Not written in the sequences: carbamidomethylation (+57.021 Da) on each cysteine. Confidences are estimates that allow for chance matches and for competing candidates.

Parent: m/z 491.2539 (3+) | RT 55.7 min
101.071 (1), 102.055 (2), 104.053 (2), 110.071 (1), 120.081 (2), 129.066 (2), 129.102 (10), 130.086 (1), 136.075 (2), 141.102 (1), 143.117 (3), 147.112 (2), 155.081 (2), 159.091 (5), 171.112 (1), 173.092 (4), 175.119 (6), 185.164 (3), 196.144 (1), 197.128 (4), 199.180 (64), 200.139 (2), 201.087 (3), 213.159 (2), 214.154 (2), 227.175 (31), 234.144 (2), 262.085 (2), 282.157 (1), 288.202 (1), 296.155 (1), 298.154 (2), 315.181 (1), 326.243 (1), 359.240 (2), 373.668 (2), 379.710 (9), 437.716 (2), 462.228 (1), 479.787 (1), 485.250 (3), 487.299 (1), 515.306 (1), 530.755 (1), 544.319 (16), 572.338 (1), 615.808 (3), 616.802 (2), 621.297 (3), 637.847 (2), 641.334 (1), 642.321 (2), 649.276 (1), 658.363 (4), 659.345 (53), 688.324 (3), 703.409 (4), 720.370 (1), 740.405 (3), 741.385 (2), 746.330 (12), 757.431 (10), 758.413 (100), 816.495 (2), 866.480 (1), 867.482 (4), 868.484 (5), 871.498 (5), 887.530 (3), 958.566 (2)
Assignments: a1 at 101.07; immonium E at 102.06; immonium W at 159.09; y1 at 175.12; a2 at 214.15; y6^2 at 373.67; y7^2 at 437.72; prec-H2O^3 at 485.25; y8^2 at 530.76; y10^2 at 615.81; y5 at 649.28; y6 at 746.33
Suggested sequence: QIGLWKPEDTER
Confidence in the match: 90%
Mods: none
Chemical formula: C65H102N18O21
Calculated mass: 1470.7467 Da
Precursor mass error: -4.6 ppm
Share of listed intensity explained: 9%
Residues whose order the peaks leave open: Q1-I2, G3-L4, E8-E11

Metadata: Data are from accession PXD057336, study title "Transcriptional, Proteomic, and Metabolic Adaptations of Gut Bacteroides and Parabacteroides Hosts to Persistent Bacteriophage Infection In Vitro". Digestion of the proteins employed trypsin. Instrument = Orbitrap Exploris 480; fragmentation = HCD.